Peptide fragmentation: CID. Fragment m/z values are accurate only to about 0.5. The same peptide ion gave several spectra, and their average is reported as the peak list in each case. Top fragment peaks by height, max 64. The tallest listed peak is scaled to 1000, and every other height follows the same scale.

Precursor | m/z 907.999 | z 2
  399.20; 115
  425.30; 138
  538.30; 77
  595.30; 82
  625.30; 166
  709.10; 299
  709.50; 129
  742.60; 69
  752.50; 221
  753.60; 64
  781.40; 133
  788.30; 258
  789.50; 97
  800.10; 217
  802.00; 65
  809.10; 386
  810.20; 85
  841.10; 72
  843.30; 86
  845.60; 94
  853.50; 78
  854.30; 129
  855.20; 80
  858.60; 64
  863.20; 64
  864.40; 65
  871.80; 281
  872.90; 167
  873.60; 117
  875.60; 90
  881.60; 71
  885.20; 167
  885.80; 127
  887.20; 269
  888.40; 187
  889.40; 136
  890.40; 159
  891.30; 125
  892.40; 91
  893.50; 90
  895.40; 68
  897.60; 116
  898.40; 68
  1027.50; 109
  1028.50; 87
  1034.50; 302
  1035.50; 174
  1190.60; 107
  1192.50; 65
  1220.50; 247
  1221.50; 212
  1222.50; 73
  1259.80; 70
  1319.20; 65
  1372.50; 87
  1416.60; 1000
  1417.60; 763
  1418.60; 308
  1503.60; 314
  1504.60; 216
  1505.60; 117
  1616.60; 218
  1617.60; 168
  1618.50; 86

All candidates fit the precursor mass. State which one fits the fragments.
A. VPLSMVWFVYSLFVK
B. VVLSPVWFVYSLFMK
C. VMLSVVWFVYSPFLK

B, i.e. VVLSPVWFVYSLFMK. In terms of matched b and y ions, the counts are 10 for A, 20 for B and 2 for C.

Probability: 99%
Annotation: y11 = 1416.60; y11 isotope = 1417.60; y13^2 = 809.10; y12 = 1503.60; y8 = 1034.50; y11^2 = 709.10; y7 = 887.20; y6 = 788.30; y9 = 1220.50; y12^2 = 752.50; y13 = 1616.60; y12 isotope = 1504.60; y9 isotope = 1221.50; y8 isotope = 1035.50; y13 isotope = 1617.60; y5 = 625.30; y3 = 425.30; b7 = 781.40; b4 = 399.20; b9 = 1027.50; b10 = 1190.60; b9 isotope = 1028.50; b6 = 595.30; y4 = 538.30; b11-18 = 1259.80; y14^2 = 858.60